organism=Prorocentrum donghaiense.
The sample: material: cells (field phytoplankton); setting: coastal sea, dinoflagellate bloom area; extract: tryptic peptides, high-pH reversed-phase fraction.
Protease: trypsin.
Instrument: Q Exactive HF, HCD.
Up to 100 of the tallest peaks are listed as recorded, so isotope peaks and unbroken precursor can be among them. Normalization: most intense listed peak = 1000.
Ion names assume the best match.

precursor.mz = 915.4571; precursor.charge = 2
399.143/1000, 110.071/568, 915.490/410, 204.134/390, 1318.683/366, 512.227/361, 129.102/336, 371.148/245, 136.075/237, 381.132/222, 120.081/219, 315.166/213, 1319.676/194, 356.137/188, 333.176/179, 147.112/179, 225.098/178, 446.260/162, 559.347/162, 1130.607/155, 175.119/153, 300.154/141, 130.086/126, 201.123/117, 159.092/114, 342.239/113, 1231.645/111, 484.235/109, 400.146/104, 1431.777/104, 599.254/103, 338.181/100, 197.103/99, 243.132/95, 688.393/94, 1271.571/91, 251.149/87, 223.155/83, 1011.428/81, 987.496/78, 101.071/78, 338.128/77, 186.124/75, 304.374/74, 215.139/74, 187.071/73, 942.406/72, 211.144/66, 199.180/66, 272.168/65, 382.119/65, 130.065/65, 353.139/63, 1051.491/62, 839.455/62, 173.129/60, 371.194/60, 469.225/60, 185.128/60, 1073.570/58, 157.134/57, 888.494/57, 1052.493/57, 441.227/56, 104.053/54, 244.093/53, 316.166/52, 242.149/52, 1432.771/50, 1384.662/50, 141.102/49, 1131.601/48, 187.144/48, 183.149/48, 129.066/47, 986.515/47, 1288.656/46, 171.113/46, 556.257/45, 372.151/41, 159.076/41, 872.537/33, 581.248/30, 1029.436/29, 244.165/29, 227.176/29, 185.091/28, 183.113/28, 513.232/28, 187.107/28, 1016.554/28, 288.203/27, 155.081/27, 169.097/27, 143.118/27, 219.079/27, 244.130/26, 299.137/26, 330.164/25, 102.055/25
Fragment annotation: 147.11 = y1 +K, 204.13 = y2 +G, 333.18 = y3 +E, 446.26 = y4 +L, 559.35 = y5 +L, 688.39 = y6 +E, 888.49 = y8 +SL, 1016.55 = y10 +GA, 1073.57 = y11 +G, 1130.61 = y12 +G, 1231.65 = y13 +T, 1318.68 = y14 +S, 1431.78 = y15 +I, 399.14 = b3 +[+43.0058]-MSH, 512.23 = b4 +I, 599.25 = b5 +S, 942.41 = b10, 1029.44 = b11 +S, 1271.57 = b13 +LE, 1384.66 = b14 +L, 129.10 = y1-H2O, 130.09 = y1-NH3, 186.12 = y2-H2O, 187.11 = y2-NH3, 315.17 = y3-H2O, 381.13 = b3-H2O, 581.25 = b5-H2O, 1011.43 = b11-H2O, 371.15 = a3, 484.24 = a4, 101.07 = internal GA-CO, 129.07 = internal GA, 159.08 = internal TG, 173.13 = internal IS-CO, 183.11 = internal IS-H2O, 187.07 = internal EG, 197.10 = internal SH-CO, 199.18 = internal LL-CO, 201.12 = internal IS, 215.14 = internal LE-CO, 223.16 = internal HI-CO, 225.10 = internal SH, 227.18 = internal LL, 243.13 = internal LE, 251.15 = internal HI, 300.15 = internal LEG, 330.16 = internal SLE, 338.18 = internal SHI, 102.06 = immonium E, 104.05 = immonium M, 110.07 = immonium H, 372.15 = a3 13C, 400.15 = b3 13C, 513.23 = b4 13C, 1131.60 = y12 13C, 1319.68 = y14 13C, 1432.77 = y15 13C
Rank 1: [+43.0058]-MSHISTGGGASLELLEGK [more likely than not, 80%]